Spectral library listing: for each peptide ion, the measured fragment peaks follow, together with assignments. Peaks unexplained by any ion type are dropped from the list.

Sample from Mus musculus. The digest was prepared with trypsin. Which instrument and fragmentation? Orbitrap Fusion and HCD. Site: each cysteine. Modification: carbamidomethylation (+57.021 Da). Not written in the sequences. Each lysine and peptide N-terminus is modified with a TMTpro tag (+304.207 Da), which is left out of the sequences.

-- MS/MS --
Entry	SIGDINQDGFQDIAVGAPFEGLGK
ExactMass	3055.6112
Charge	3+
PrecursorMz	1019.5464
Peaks
• 101.071 → 12 Imm-Q,
• 120.081 → 77 Imm-F,
• 305.216 → 15 tag ion,
• 357.178 → 13 int. QDI,
• 451.322 → 43 y1+,
• 505.334 → 22 b2+,
• 508.343 → 60 y2+,
• 544.283 → 15 int. PFEGL,
• 677.383 → 65 b4+,
• 678.448 → 41 y4+,
• 790.467 → 61 b5+,
• 904.509 → 38 b6+,
• 1032.567 → 39 b7+,
• 1051.615 → 100 y7+,
• 1147.597 → 32 b8+,
• 1179.668 → 38 y9+,
• 1204.624 → 18 b9+
Match confidence: 0.99

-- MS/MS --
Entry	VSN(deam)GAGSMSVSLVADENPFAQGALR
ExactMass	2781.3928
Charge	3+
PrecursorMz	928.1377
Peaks
• 104.053 → 26 Imm-M,
• 175.119 → 22 y1+,
• 201.124 → 14 int. SL,
• 404.287 → 35 b1+,
• 416.263 → 18 y4+,
• 491.316 → 20 b2+,
• 544.324 → 17 y5+,
• 606.348 → 25 b3+,
• 615.360 → 20 y6+,
• 663.369 → 28 b4+,
• 734.402 → 30 b5+,
• 791.429 → 38 b6+,
• 842.454 → 17 y8-NH3+,
• 859.484 → 100 y8+,
• 860.457 → 69 b7-H2O+,
• 878.460 → 64 b7+,
• 973.526 → 41 y9+,
• 1009.508 → 33 b8+,
• 1078.521 → 56 b9-H2O+,
• 1102.573 → 41 y10+,
• 1195.588 → 24 b10+,
• 1217.599 → 72 y11+,
• 1264.618 → 26 b11-H2O+,
• 1288.637 → 92 y12+,
• 1387.702 → 30 y13+,
• 1587.819 → 21 y15+
Match confidence: 0.99